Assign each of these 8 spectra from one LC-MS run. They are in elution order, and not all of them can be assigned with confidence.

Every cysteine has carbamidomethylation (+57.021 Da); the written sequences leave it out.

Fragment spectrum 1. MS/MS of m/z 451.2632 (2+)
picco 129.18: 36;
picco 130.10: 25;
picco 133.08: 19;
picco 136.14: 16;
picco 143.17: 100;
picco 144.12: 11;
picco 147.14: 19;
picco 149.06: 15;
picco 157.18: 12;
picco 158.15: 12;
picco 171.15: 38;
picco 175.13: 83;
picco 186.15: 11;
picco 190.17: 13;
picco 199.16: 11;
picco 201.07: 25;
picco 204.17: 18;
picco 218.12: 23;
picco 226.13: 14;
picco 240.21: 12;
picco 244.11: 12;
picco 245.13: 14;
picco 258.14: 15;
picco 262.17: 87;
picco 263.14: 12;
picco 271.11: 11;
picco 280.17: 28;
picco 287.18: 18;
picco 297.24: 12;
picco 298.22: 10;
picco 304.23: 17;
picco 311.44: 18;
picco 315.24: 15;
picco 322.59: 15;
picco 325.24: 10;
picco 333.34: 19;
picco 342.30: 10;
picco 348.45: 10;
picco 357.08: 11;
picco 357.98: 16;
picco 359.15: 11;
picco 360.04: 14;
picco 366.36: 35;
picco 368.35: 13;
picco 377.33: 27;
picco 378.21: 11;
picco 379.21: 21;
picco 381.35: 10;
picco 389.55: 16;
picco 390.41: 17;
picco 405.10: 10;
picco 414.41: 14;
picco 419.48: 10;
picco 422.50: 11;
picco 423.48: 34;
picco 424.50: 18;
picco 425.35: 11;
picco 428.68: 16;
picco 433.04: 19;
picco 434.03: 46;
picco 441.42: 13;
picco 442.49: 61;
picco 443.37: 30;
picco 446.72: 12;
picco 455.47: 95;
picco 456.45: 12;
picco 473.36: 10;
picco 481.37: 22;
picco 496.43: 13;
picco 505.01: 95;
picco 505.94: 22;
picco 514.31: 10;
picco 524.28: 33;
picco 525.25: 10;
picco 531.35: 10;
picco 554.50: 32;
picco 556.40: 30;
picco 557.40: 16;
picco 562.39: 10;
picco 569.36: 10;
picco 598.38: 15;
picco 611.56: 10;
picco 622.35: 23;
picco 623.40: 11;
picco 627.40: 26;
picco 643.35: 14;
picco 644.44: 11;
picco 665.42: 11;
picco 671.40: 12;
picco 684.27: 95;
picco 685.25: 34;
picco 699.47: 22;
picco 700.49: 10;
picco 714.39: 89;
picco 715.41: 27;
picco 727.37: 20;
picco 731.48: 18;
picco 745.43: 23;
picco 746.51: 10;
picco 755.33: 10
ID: GLSAIRER, probability 0.90
Modifications: none
Elemental formula: C37H68N14O12
Monoisotopic mass: 900.5141 Da
Backbone bonds with an ion: 4 of 7
Neutral mass: 900.512 Da
Ion assignments: 143.17 is a2; 171.15 is b2; 175.13 is y1; 240.21 is b3-H2O; 258.14 is b3; 304.23 is y2; 366.36 is y6(2+); 442.49 is parent-H2O(2+); 598.38 is b6; 727.37 is b7; 731.48 is y6

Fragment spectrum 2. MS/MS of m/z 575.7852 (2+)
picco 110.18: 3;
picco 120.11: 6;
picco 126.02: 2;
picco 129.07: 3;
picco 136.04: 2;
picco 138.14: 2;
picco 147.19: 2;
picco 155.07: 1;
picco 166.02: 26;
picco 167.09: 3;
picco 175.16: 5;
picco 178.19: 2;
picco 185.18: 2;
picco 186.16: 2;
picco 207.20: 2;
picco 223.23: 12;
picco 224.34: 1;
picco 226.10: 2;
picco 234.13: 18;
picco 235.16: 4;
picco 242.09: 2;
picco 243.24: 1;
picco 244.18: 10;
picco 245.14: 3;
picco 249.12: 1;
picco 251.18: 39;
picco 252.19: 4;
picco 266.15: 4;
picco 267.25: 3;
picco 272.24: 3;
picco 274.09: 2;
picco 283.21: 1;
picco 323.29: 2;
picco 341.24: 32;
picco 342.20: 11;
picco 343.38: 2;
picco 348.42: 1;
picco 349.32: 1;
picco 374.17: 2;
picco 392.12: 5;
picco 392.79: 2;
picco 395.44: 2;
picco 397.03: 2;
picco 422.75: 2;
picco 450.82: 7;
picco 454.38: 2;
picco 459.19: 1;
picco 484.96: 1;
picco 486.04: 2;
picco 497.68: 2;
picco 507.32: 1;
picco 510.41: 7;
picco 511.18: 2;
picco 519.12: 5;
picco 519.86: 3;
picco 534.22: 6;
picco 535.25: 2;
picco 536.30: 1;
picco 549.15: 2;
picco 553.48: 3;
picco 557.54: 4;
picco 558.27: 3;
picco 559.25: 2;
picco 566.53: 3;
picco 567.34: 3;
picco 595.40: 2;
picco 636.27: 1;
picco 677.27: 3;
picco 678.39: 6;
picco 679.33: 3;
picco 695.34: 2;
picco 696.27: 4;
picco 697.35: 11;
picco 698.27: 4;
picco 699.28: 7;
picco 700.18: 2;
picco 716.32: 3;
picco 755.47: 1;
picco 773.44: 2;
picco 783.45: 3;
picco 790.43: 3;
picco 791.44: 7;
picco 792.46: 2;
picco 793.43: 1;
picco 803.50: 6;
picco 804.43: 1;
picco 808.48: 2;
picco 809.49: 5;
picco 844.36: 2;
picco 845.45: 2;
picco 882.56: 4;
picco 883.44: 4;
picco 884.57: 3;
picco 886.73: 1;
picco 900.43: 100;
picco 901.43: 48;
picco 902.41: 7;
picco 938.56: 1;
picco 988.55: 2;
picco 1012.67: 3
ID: IHPSYTNYR, probability 0.99
Modifications: none
Elemental formula: C52H75N15O15
Monoisotopic mass: 1149.5567 Da
Backbone bonds with an ion: 4 of 8
Neutral mass: 1149.556 Da
Ion assignments: 110.18 is imm H; 175.16 is y1; 223.23 is a2; 234.13 is b2-NH3; 251.18 is b2; 341.24 is b6-H2O(2+); 450.82 is y7(2+); 716.32 is y5; 803.50 is y6; 804.43 is y6 M+1; 883.44 is y7-NH3; 900.43 is y7; 901.43 is y7 M+1

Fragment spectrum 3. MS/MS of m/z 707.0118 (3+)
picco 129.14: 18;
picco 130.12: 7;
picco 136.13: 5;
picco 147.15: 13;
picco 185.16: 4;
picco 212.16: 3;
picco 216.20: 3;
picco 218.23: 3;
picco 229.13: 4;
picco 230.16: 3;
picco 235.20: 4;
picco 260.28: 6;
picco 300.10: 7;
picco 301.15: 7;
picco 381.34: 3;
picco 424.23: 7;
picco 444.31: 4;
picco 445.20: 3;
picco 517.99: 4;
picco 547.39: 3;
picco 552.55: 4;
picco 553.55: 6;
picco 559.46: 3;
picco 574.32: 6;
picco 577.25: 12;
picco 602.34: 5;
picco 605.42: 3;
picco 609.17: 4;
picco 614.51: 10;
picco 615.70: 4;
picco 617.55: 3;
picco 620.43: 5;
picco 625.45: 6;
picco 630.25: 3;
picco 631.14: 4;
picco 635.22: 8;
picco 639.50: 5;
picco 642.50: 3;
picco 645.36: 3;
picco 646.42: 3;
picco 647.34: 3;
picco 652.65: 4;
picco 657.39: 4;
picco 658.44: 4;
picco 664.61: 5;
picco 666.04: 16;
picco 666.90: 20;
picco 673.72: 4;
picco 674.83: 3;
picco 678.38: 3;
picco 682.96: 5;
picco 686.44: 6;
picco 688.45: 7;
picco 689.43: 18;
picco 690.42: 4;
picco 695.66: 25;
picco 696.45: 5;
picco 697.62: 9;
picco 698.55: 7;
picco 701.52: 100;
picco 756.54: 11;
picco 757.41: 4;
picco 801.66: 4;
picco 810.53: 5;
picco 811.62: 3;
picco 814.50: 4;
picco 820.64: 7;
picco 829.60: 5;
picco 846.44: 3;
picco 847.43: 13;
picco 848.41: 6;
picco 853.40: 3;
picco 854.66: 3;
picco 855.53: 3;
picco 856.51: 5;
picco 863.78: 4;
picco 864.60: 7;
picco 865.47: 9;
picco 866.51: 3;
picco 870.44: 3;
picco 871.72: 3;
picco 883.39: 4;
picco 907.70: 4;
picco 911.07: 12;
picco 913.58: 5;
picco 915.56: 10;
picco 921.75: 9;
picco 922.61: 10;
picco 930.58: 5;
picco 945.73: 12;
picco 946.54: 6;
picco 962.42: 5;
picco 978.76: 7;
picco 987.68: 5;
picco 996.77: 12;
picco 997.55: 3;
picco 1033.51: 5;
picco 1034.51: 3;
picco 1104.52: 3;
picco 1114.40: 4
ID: QTYSKFDTNSHNHDALLK, probability 0.99
Modifications: none
Elemental formula: C92H139N27O31
Monoisotopic mass: 2118.0130 Da
Backbone bonds with an ion: 7 of 17
Neutral mass: 2118.014 Da
Ion assignments: 129.14 is y1-H2O; 136.13 is imm Y; 147.15 is y1; 260.28 is y2; 444.31 is y4; 756.54 is y13(2+); 810.53 is y7; 811.62 is y7 M+1; 870.44 is b7; 945.73 is y16(2+)

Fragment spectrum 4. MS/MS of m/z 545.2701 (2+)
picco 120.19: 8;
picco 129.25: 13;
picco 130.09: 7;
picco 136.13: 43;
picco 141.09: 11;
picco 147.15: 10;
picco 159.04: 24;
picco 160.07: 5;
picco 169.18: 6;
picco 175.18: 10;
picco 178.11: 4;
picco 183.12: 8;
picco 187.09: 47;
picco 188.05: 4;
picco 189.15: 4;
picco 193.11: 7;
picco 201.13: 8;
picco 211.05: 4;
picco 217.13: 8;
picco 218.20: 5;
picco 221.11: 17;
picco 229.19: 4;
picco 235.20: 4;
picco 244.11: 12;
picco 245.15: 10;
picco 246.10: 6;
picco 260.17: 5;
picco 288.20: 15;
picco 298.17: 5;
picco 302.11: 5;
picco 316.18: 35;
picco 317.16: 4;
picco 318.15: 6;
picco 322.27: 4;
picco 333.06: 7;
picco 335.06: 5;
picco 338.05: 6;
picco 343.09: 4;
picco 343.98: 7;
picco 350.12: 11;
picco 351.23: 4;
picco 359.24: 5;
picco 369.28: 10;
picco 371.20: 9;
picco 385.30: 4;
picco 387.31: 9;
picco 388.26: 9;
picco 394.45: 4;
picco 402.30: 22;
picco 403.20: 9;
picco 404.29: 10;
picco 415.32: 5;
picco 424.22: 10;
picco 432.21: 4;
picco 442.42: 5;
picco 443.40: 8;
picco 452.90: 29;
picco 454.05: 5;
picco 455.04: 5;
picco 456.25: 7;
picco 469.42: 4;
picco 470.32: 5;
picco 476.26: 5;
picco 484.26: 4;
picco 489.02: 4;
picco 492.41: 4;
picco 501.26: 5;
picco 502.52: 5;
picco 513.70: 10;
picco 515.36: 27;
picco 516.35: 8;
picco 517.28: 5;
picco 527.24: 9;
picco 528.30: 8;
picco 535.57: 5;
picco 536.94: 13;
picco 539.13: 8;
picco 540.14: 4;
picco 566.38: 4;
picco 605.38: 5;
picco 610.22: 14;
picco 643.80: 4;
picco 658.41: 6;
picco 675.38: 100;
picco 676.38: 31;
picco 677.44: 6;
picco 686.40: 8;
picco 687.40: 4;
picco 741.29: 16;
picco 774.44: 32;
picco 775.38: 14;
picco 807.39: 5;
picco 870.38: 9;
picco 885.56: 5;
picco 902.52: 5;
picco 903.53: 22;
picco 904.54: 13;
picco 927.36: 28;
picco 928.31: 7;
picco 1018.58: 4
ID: WEVDQKER, probability 0.30 or DADTPMTLPK with an M+1 precursor, probability 0.15 or none of these, probability 0.55
Neutral mass: 1088.526 Da
Ion assignments (best match): 175.18 is y1; 288.20 is a2; 298.17 is b2-H2O; 316.18 is b2; 387.31 is a3; 432.21 is y3; 675.38 is y5; 676.38 is y5 M+1; 774.44 is y6; 775.38 is y6 M+1; 885.56 is y7-H2O; 903.53 is y7; 904.54 is y7 M+1

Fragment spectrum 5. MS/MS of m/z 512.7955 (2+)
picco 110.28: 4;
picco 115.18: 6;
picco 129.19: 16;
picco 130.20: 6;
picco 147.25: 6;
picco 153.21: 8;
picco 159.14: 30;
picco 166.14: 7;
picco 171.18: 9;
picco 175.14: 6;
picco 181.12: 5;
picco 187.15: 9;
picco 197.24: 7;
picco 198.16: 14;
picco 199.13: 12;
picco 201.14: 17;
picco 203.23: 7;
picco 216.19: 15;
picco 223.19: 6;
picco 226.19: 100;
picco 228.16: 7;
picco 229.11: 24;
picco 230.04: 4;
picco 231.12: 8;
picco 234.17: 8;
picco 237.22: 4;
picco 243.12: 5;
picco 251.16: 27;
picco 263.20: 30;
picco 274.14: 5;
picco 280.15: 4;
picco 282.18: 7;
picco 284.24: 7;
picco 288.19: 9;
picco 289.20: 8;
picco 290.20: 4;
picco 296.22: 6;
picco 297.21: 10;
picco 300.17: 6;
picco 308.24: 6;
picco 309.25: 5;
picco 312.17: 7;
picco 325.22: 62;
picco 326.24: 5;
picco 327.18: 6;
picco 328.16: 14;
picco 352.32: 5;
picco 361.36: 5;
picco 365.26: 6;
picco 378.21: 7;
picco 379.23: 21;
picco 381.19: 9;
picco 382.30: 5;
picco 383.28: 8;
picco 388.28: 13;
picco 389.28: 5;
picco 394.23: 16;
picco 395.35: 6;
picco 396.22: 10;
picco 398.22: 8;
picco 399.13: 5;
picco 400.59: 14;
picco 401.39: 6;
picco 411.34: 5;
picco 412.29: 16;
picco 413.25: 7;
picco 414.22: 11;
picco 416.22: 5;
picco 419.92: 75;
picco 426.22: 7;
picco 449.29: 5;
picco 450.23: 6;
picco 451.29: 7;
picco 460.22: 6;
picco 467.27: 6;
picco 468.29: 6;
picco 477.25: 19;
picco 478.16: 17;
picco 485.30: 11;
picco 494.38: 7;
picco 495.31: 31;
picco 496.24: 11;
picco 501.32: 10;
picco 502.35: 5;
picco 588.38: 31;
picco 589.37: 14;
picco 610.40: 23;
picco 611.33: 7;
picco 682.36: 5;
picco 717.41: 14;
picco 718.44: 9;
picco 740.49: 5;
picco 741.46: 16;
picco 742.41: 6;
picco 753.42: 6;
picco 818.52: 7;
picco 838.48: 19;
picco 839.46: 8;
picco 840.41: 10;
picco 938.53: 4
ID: none found
Neutral mass: 1023.576 Da

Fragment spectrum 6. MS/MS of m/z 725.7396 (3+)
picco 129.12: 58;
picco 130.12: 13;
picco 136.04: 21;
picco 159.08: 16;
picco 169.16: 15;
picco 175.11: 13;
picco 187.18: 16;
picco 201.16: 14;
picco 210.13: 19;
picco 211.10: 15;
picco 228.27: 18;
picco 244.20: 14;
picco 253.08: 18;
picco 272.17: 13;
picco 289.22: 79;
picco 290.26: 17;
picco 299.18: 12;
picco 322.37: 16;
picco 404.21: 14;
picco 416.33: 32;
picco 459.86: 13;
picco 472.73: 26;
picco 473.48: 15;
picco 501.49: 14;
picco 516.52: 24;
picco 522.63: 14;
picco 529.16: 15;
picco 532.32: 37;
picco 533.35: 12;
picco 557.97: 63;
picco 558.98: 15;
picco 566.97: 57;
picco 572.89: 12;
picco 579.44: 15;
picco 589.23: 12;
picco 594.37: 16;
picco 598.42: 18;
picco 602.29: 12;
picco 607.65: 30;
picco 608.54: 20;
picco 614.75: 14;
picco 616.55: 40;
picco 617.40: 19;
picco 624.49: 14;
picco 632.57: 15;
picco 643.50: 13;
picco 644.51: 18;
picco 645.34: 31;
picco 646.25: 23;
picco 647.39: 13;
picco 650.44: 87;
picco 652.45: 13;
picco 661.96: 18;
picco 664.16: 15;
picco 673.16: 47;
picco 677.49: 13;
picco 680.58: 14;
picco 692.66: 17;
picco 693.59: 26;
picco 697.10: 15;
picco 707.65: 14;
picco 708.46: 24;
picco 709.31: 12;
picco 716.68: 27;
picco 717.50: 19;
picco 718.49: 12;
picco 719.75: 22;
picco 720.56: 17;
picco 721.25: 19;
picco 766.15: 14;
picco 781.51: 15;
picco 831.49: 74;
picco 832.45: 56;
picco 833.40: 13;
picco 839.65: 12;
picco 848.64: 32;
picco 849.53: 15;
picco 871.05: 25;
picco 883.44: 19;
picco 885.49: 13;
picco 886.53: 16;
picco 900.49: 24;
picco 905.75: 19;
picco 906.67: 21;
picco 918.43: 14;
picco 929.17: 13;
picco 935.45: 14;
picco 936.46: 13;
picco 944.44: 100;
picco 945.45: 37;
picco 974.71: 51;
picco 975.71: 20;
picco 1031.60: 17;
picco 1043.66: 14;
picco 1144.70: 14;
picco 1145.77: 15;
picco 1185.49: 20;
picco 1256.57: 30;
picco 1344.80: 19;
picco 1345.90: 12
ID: VKHDHTLSLTVLWLKDNR, probability 0.99
Modifications: none
Elemental formula: C98H159N29O27
Monoisotopic mass: 2174.1960 Da
Backbone bonds with an ion: 11 of 17
Neutral mass: 2174.197 Da
Ion assignments: 159.08 is imm W; 175.11 is y1; 228.27 is b2; 272.17 is y2-NH3; 289.22 is y2; 404.21 is y3; 416.33 is b7(2+) or y6(2+); 459.86 is b8(2+); 516.52 is b9(2+); 532.32 is y4; 533.35 is y4 M+1; 557.97 is b10-H2O(2+); 566.97 is b10(2+); 572.89 is y9(2+); 616.55 is b11(2+); 645.34 is y5; 650.44 is y16(3+); 673.16 is y11(2+) or b12(2+); 766.15 is b13(2+); 831.49 is y6 or b7; 848.64 is y14(2+); 886.53 is b15(2+); 900.49 is b8-H2O; 918.43 is b8; 944.44 is y7 or b16(2+); 974.71 is y16(2+); 1031.60 is b9; 1043.66 is y8; 1144.70 is y9; 1344.80 is y11 or b12

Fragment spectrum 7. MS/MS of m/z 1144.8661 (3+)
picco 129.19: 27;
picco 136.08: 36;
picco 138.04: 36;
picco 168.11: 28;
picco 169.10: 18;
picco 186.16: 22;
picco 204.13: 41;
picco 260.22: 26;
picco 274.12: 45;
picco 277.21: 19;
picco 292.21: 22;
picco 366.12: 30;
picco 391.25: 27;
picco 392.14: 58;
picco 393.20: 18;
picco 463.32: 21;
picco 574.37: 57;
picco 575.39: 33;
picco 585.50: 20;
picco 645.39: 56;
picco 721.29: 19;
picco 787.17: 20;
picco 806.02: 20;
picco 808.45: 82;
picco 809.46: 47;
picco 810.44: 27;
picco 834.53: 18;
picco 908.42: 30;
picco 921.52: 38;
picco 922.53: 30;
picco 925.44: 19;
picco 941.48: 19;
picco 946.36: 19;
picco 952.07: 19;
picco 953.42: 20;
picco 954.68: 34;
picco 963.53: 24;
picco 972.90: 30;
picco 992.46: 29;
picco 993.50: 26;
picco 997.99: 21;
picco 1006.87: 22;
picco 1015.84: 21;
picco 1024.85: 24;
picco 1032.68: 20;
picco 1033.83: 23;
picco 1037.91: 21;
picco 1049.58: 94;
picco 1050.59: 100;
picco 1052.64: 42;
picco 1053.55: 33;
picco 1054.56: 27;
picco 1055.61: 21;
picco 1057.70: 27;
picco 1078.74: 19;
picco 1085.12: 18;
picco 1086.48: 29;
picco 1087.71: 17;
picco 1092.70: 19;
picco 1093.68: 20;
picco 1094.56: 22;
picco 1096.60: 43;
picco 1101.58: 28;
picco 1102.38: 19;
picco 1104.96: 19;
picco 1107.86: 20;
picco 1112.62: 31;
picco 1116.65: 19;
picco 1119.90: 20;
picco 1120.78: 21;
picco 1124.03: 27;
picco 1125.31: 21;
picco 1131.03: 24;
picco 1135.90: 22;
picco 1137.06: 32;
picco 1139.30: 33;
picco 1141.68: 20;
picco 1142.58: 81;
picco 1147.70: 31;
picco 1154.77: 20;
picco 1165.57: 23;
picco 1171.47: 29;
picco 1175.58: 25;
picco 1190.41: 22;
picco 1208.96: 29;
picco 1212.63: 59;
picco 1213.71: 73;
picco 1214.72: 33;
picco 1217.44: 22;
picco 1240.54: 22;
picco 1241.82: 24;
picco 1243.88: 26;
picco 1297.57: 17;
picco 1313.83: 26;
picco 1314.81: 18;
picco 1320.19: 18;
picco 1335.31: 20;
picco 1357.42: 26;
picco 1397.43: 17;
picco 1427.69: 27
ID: LYDVTFENAGMYQCIAENTYGAIYANAELK, probability 0.90
Modifications: only the fixed ones
Elemental formula: C153H226N36O50S2
Monoisotopic mass: 3431.5690 Da
Backbone bonds with an ion: 13 of 29
Neutral mass: 3431.576 Da
Ion assignments: 136.08 is imm Y; 260.22 is y2; 277.21 is b2; 392.14 is b3; 393.20 is b3 M+1; 463.32 is a4; 574.37 is y5; 645.39 is y6; 808.45 is y7; 809.46 is y7 M+1; 921.52 is y8; 992.46 is y9; 1049.58 is y10; 1096.60 is y19(2+); 1212.63 is y11; 1313.83 is y12; 1314.81 is y12 M+1; 1427.69 is y13

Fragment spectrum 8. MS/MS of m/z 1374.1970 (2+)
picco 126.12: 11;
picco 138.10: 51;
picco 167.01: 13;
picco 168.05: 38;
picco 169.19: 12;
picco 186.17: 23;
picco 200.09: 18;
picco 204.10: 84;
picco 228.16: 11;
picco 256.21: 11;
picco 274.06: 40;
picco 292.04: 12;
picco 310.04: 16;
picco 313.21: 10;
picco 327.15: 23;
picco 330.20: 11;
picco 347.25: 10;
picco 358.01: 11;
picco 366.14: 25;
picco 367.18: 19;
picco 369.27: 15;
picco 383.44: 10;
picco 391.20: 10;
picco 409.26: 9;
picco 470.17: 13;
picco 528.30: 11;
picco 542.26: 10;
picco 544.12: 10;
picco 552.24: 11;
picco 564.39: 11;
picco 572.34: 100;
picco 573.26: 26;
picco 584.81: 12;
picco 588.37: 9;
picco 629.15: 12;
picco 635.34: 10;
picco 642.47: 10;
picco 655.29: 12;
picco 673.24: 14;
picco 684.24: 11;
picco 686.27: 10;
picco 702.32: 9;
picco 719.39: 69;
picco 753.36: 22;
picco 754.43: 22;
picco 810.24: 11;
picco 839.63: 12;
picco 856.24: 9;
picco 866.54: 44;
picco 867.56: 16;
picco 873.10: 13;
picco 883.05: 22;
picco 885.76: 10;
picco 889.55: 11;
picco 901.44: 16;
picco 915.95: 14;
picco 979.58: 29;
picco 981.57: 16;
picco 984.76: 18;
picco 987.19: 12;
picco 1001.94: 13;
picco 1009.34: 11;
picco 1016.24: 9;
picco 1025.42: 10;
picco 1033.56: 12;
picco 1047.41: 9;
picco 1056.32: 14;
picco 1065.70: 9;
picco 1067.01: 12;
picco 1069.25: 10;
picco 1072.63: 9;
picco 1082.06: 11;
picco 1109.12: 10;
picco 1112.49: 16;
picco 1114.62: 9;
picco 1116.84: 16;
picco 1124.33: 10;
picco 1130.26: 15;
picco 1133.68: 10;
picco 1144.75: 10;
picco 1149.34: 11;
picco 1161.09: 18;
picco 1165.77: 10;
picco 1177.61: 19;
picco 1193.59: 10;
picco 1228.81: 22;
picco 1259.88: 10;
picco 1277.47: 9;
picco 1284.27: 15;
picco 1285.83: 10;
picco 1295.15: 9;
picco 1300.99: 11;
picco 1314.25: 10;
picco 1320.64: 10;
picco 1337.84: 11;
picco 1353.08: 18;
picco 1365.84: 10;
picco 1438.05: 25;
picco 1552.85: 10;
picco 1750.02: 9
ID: QVVLEDSLDPVDTGNWLFFPGATVK, probability 0.90
Modifications: none
Elemental formula: C127H191N29O39
Monoisotopic mass: 2746.3854 Da
Backbone bonds with an ion: 10 of 24
Neutral mass: 2746.379 Da
Ion assignments: 200.09 is a2; 228.16 is b2; 327.15 is b3; 330.20 is y3-NH3; 347.25 is y3; 552.24 is b5-NH3; 572.34 is y6; 573.26 is y6 M+1; 684.24 is b6; 719.39 is y7; 753.36 is b7-H2O; 754.43 is b7-NH3; 866.54 is y8; 867.56 is y8 M+1; 979.58 is y9; 981.57 is b9-H2O; 1165.77 is y10; 1177.61 is b11-H2O; 1552.85 is y14

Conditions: The sample was obtained from Homo sapiens. Recorded for this sample: material: cerebrospinal fluid; clinical group: preeclampsia. The digestion used trypsin. What were the spectra measured on? Orbitrap Fusion Lumos. Fragments were measured at unit resolution, so match them within 0.5 m/z.